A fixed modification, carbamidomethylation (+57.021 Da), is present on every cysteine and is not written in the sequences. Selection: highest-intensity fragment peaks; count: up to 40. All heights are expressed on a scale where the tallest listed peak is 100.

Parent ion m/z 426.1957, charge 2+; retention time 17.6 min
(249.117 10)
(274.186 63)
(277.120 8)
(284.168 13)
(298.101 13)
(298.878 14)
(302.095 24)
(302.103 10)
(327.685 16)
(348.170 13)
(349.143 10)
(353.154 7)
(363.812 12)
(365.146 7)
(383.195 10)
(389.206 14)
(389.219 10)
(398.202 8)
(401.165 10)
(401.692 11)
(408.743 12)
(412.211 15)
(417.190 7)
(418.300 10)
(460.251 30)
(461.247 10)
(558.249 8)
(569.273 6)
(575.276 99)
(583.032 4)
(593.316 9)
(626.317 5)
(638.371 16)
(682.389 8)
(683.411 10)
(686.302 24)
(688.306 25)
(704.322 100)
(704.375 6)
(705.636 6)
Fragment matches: y_2 = 274.186 | y_3 = 389.219 | y_4 = 460.251 | y_5 = 575.276 | y_6 = 704.322 | b_2 = 277.120 | y_5-NH3 = 558.249 | y_6-H2O = 686.302 | precursor-H2O++ = 417.190 | internal DADV = 401.165
Top hit: FEDADVR
ID confidence: confident, 99%
Other possibilities: none
Modifications: none | Formula: C36H54N10O14 | Monoisotopic mass: 850.3821 Da | Precursor error: -6.2 ppm | Matched intensity: 52% | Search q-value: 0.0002 | Protein: Rod shape-determining protein MreD (CCNA_01614, A0A0H3C8E0) | Protein's organism: Caulobacter vibrioides | Precursor neutral mass: 850.377 Da | Stretches of unproven order: V6-R7

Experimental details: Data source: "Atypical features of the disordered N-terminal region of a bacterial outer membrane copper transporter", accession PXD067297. The sample under study is from Caulobacter vibrioides NA1000. Conditions of this sample: strain: NA1000; medium: PYE. The enzyme used for digestion was trypsin. Instrument: timsTOF Pro.